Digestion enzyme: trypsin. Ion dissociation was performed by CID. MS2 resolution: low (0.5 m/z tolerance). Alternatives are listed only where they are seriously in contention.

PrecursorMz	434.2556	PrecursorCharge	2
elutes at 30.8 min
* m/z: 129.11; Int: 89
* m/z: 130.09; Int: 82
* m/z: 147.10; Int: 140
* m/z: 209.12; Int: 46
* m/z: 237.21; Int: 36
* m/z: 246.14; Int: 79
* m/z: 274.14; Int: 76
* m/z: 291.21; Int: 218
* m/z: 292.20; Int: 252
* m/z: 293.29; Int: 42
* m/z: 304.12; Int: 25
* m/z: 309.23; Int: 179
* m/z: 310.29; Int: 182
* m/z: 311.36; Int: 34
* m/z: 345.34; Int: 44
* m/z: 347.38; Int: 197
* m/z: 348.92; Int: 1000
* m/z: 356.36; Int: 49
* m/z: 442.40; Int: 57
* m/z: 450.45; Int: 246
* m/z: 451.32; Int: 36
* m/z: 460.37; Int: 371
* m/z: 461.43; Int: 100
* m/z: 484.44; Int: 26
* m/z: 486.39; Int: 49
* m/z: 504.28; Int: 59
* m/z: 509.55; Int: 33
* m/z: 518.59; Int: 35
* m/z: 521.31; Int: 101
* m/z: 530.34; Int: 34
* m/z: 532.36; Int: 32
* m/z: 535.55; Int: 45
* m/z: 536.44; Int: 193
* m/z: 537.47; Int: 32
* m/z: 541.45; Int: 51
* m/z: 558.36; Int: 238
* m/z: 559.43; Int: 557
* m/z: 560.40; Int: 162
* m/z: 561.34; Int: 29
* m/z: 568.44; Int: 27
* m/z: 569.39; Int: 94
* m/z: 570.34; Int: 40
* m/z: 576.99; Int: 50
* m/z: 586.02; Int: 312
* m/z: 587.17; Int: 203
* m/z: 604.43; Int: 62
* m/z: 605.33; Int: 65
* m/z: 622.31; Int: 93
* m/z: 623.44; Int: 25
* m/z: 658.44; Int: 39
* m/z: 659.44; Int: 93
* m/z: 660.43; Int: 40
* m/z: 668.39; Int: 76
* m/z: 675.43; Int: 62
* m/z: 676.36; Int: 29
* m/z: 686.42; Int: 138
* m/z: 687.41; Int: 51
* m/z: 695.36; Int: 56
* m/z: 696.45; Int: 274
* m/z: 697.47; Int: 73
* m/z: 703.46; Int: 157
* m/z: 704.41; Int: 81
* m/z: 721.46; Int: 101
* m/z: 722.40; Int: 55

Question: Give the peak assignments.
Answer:
y1-H2O: 129.11
y1: 147.10
y2: 246.14
b3-H2O: 291.21
b3-NH3: 292.20
b3: 309.23
y3: 347.38
y6++: 348.92
y4-H2O: 442.40
y4: 460.37
y4 M+1: 461.43
b5-NH3: 504.28
b5: 521.31
y5-H2O: 541.45
y5: 559.43
y5 M+1: 560.40
b6-H2O: 604.43
b6-NH3: 605.33
b6: 622.31
b6 M+1: 623.44
y6: 696.45
y6 M+1: 697.47
b7-H2O: 703.46
b7: 721.46
b7 M+1: 722.40

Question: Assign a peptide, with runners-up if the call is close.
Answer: GNHVLTVK
Assignment confidence: very high, 99%

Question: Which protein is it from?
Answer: NADH-quinone oxidoreductase subunit I (nuoI, Q6MIR9, Bdellovibrio bacteriovorus), residues 57 to 64.

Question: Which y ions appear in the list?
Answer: y1, y2, y3, y4, y5 and y6.

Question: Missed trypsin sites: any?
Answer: Missed sites: 0.